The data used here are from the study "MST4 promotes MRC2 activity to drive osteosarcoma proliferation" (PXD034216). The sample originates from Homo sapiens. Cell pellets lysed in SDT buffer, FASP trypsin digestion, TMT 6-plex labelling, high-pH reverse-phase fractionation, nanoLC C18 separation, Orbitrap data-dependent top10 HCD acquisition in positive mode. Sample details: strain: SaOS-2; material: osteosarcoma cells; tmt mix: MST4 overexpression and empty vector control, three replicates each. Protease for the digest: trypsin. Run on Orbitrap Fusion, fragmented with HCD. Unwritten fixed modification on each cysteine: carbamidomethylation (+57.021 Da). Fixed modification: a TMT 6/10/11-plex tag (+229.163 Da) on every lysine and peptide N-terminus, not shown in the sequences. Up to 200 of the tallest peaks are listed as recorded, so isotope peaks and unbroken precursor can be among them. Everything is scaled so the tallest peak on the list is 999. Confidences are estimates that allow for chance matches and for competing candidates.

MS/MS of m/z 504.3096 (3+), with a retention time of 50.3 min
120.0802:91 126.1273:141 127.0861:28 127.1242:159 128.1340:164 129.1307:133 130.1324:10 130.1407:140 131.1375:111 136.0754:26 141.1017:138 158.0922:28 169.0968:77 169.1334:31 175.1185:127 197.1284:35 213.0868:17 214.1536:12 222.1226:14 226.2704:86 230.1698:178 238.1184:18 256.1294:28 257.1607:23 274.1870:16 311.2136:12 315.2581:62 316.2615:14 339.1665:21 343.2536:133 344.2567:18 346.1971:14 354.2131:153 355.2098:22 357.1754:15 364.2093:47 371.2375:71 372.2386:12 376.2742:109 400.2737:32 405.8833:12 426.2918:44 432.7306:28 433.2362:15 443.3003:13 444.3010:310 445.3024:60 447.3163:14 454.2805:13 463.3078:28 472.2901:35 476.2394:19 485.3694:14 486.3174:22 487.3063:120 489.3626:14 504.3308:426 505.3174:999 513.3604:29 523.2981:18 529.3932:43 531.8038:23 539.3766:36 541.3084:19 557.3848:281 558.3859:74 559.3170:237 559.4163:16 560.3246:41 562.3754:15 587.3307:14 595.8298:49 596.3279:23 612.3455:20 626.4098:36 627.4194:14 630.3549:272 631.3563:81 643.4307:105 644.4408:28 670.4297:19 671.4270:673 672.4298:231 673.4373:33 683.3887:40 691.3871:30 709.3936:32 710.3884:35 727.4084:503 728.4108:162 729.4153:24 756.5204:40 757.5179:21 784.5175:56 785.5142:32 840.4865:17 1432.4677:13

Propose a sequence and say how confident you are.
{"ITLNLPASTPVR": "99%"}

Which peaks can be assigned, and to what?
| m/z | ion |
|---|---|
| 175.1185 | y1 |
| 274.1870 | y2 |
| 371.2375 | y3 |
| 472.2901 | y4 |
| 559.3170 | y5 |
| 630.3549 | y6 |
| 727.4084 | y7 |
| 364.2093 | y7(2+) |
| 840.4865 | y8 |
| 343.2536 | b1 |
| 444.3010 | b2 |
| 557.3848 | b3 |
| 671.4270 | b4 |
| 784.5175 | b5 |
| 158.0922 | y1-NH3 |
| 257.1607 | y2-NH3 |
| 354.2131 | y3-NH3 |
| 454.2805 | y4-H2O |
| 541.3084 | y5-H2O |
| 612.3455 | y6-H2O |
| 709.3936 | y7-H2O |
| 710.3884 | y7-NH3 |
| 426.2918 | b2-H2O |
| 539.3766 | b3-H2O |
| 315.2581 | a1 |
| 529.3932 | a3 |
| 643.4307 | a4 |
| 756.5204 | a5 |
| 141.1017 | internal PA-CO |
| 169.0968 | internal PA |
| 169.1334 | internal PV-CO |
| 197.1284 | internal PV |
| 238.1184 | internal PAS-H2O |
| 256.1294 | internal PAS |
| 357.1754 | internal PAST |
| 230.1698 | cleaved tag |
| 126.1273 | tag reporter |
| 127.1242 | tag reporter |
| 128.1340 | tag reporter |
| 129.1307 | tag reporter |
| 130.1324 | tag reporter |
| 130.1407 | tag reporter |
| 131.1375 | tag reporter |
| 316.2615 | a1 iso1 |
| 344.2567 | b1 iso1 |
| 372.2386 | y3 iso1 |
| 445.3024 | b2 iso1 |
| 558.3859 | b3 iso1 |
| 560.3246 | y5 iso1 |
| 631.3563 | y6 iso1 |
| 672.4298 | b4 iso1 |
| 673.4373 | b4 iso2 |
| 728.4108 | y7 iso1 |
| 729.4153 | y7 iso2 |
| 757.5179 | a5 iso1 |
| 785.5142 | b5 iso1 |

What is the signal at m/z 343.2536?
What appears at m/z 343.2536 is b1, namely the first residue (I), charge 1+.

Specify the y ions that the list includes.
y1, y2, y3, y4, y5, y6, y7 and y8.

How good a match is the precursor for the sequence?
The mass error is -0.8 ppm, as the calculated m/z is 504.3100.